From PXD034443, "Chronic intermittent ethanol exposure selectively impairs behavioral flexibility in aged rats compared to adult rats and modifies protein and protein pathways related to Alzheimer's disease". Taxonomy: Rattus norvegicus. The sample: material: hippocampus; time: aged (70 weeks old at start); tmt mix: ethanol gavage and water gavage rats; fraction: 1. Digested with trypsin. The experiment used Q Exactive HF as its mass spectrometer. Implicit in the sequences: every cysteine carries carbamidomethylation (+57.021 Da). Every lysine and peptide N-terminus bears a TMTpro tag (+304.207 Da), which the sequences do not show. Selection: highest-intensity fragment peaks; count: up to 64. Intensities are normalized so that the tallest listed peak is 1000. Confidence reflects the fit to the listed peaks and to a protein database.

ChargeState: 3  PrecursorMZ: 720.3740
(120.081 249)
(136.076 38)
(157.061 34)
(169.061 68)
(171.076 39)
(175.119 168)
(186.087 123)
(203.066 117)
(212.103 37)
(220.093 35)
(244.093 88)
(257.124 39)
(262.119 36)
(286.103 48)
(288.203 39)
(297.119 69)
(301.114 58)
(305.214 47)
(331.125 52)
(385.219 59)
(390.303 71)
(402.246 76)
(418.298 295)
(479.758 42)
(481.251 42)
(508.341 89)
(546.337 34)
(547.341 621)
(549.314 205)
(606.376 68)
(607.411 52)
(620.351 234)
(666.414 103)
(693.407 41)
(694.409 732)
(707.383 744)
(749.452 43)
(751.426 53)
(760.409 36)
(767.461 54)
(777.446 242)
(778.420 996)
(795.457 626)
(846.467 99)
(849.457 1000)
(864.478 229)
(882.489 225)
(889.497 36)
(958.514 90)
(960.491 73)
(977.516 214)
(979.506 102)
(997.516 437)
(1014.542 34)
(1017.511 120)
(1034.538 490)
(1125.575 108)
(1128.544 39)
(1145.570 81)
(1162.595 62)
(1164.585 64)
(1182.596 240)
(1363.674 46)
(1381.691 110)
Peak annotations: {"175.119": "y1", "288.203": "y2", "402.246": "y3", "549.314": "y4", "620.351": "y5", "707.383": "y6", "778.420": "y7", "849.457": "y8", "977.516": "y9", "1034.538": "y10", "1162.595": "y11", "418.298": "b1", "547.341": "b2", "694.409": "b3", "795.457": "b4", "882.489": "b5", "997.516": "b6", "1125.575": "b7", "1182.596": "b8", "1381.691": "b10", "385.219": "y3-17", "760.409": "y7-18", "960.491": "y9-17", "1017.511": "y10-17", "1145.570": "y11-17", "777.446": "b4-18", "864.478": "b5-18", "979.506": "b6-18", "1164.585": "b8-18", "1363.674": "b10-18", "390.303": "a1", "666.414": "a3", "767.461": "a4", "186.087": "QG internal", "203.066": "SD internal", "244.093": "DQ internal", "257.124": "GQA internal", "262.119": "FN internal", "301.114": "DQG internal", "331.125": "SDQ internal", "120.081": "imm. F", "305.214": "whole tag"}
Best hit: IEFTSDQGQAASAFNIR, probability 99%
Precursor mass error: +1.0 ppm | Intensity explained: 90% | Protein match: Seizure 6-like protein (Sez6l, D4AD89) | Location: 482-498 | Organism: Rattus norvegicus | Measured neutral mass: 2158.100 Da | Order taken from the database: none